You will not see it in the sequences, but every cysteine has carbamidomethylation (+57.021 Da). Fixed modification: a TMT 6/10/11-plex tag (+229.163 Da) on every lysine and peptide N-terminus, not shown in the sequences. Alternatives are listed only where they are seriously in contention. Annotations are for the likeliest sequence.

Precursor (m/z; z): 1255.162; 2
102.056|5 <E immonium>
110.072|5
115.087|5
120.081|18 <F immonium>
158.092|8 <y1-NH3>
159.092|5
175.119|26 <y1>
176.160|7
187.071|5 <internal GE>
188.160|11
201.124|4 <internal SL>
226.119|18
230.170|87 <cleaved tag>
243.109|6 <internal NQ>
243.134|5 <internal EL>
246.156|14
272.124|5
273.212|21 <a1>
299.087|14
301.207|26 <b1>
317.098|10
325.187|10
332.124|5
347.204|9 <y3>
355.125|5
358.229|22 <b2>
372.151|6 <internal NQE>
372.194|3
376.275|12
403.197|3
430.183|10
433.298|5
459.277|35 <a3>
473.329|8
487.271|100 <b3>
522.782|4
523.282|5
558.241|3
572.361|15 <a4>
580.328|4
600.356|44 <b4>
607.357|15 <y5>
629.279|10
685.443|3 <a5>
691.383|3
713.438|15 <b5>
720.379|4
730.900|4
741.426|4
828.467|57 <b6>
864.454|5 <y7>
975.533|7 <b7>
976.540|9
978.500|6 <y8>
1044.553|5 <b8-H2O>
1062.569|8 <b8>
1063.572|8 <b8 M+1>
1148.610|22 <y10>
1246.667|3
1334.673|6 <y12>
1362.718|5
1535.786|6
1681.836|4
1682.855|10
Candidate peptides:
1. AGELLDFSLADAVNQEFLATR (almost certain)
Modified residues: only the fixed ones
Molecular formula: C109[13C]4H178N27[15N]O36
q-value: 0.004
Taxon: Mus musculus
Precursor neutral mass: 2508.309 Da

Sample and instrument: Sample from Mus musculus. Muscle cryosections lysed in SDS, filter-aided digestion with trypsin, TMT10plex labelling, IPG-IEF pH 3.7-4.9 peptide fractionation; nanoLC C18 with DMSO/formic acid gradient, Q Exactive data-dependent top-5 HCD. Recorded for this sample: strain: C57BL/6 background; material: tibialis anterior muscle; health: mixed: healthy and Duchenne muscular dystrophy models; multiplexed genotypes: wild type, mdx, mdx52 (3 mice each); fraction: IEF fraction 07. enzyme=trypsin. Acquisition details: instrument Q Exactive, fragmentation HCD.